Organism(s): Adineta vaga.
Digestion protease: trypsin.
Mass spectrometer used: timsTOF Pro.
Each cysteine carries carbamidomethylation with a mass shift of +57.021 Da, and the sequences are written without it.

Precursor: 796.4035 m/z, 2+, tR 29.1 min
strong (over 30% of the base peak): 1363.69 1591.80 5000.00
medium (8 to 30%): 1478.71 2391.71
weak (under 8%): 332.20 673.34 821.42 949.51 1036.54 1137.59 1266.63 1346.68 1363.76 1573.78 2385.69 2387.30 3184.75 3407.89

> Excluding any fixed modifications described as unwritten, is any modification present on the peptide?
No modifications to list.

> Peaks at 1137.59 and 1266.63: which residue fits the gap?
Gap of 129.04 observed, consistent with residue mass 129.04 for glutamate (E).

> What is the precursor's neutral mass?
The value is 1590.792 Da, the product of (m/z − 1.00728) and 2.

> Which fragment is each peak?
1591.80 precursor+ | 1363.69 y12+ | 1478.71 y13+ | 1137.59 y10+ | 673.34 y12-H2O++ | 821.42 y7+ | 1036.54 y9+ | 332.20 y3+ | 949.51 y8+ | 1266.63 y11+

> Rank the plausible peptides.
IDPETSKFENVGQK
Estimated probability: 99%

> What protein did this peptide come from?
CS domain-containing protein (XAT740_LOCUS40476, A0A815U6K0, Adineta ricciae), residues 67 to 80 (other genes whose proteins hold it: 1).